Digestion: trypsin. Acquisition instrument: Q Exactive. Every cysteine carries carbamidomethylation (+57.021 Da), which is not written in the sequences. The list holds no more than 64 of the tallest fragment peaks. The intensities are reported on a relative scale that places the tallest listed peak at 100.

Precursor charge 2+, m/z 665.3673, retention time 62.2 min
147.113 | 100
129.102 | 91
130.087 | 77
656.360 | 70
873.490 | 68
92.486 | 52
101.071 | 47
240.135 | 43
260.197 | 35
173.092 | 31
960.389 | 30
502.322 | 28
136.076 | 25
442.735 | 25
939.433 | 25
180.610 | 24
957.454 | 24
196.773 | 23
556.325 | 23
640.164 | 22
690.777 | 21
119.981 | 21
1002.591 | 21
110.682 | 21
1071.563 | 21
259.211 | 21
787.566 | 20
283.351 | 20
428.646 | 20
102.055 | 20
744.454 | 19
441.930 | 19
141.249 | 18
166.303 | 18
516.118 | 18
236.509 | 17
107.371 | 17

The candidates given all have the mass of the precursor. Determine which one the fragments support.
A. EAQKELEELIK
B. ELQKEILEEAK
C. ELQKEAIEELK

A.

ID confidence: 0.99
Assigned peaks: 101.071: immonium Q | 102.055: a1+ | 129.102: y1-H2O+ | 130.087: y1-NH3+ | 147.113: y1+ | 173.092: a2+ | 260.197: y2+ | 502.322: y4+ | 556.325: y9-H2O++ | 656.360: precursor-H2O++ | 744.454: y6+ | 873.490: y7+ | 939.433: b8-H2O+ | 957.454: b8+